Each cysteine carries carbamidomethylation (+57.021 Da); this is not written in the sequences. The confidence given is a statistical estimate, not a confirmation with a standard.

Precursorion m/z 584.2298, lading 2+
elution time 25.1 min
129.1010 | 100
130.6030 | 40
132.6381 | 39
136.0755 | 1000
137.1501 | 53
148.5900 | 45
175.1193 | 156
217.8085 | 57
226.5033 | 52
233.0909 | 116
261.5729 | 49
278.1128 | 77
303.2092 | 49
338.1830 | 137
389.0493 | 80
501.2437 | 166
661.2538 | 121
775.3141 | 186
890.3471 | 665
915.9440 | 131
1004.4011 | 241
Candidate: YNDNCYYR (prob. 0.99)
PTMs: only the fixed ones
Molecular formula: C50H66N14O17S
Mass error: -0.1 ppm
Bond coverage: 6 of 7
Protein: Tudor staphylococcal nuclease (PF3D7_1136300, Q8II01)
Organism: Plasmodium falciparum
Observed mass: 1166.445 Da
Residues the ladder does not order: N4-C5
Explained peaks: Imm-Y = 136.0755, y1 = 175.1193, b2 = 278.1128, y2 = 338.1830, y3 = 501.2437, y5 = 775.3141, y6 = 890.3471, y7 = 1004.4011

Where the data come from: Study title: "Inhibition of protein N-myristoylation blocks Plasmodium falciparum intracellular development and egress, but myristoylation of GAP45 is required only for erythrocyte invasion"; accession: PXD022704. This one is from Plasmodium falciparum 3D7. The study tests how inhibiting N-myristoyltransferase with IMP-1002 during schizogony affects protein myristoylation in synchronized blood-stage Plasmodium falciparum. Parasites were metabolically labelled with the myristic acid analogue YnMyr for 11 hours (34 to 45 hours post-invasion) in the presence of IMP-1002 or DMSO. Labelled proteins were click-tagged, enriched on neutravidin and quantified label-free, with 3 biological replicates each injected 3 times. Recorded for this sample: strain: 3D7; material: schizont-stage parasites (saponin-lysed infected erythrocytes); treatment: vehicle (DMSO); time: 11 hours labelling, 34 to 45 hours post-invasion; medium: RPMI 1640 with Albumax II; extract: YnMyr-labelled proteins, neutravidin enriched. Peptides were produced with trypsin as the protease. Mass spectrometer used: Q Exactive.